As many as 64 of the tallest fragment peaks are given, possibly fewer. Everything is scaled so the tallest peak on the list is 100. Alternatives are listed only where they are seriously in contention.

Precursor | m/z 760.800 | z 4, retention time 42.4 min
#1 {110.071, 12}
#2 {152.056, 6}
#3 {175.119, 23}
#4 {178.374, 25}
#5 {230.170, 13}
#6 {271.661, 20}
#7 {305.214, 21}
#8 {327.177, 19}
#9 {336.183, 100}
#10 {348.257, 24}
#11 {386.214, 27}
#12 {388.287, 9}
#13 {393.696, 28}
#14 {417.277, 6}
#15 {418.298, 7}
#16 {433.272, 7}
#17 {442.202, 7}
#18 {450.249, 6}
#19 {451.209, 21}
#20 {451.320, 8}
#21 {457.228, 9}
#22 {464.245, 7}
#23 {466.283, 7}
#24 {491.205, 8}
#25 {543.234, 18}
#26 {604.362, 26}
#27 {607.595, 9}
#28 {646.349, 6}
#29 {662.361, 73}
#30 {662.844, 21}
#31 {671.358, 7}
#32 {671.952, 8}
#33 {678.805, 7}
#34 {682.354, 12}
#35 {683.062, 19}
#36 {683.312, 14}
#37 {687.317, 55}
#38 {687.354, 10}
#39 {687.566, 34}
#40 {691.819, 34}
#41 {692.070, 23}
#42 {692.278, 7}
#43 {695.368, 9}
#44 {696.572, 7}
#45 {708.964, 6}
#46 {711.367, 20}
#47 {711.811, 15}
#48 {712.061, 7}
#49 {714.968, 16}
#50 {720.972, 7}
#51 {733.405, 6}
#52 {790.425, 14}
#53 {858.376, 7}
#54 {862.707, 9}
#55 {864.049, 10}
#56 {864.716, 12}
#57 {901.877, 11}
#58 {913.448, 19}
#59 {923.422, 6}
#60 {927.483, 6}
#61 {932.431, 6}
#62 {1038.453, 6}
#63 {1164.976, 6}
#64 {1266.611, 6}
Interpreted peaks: 110.071 Imm-H; 175.119 y_1; 271.661 y_4²⁺; 305.214 cleaved tag; 327.177 y_5-H2O²⁺; 336.183 y_5²⁺; 386.214 y_3; 393.696 y_6²⁺; 418.298 b_1; 442.202 y_7-H2O²⁺; 451.209 y_7²⁺; 464.245 b_6²⁺; 543.234 y_9-H3PO4²⁺; 604.362 b_3; 671.358 y_5; 682.354 b_10-H3PO4²⁺; 733.405 b_4; 790.425 b_5; 927.483 b_6
Peptide candidates: {"[TMTpro]-IADEGHPRNS[Phospho]NS[Phospho]DS[Phospho]DDDERPNR": 0.95}
PTMs: a TMTpro tag on the N-terminus, phosphorylation on S10, phosphorylation on S12 and phosphorylation on S14
Chemical formula: C104[13C]7H178N37[15N]2O55P3
Matched intensity: 37%
Bond coverage: 11 of 21
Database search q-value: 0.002
Protein's organism: Mus musculus
Residues whose order the peaks leave open: A2-D3, P7-D15, P20-N21

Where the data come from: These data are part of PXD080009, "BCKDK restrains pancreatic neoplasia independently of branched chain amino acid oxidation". The sample was taken from Mus musculus. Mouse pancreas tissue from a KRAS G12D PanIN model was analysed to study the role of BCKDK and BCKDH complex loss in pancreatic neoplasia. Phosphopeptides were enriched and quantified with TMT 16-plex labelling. Conditions of this sample: material: pancreas tissue; extract: phosphopeptide enrichment (Fe-NTA). Proteolytic enzyme: trypsin. The spectra come from Orbitrap Fusion Lumos, and fragmentation was by HCD.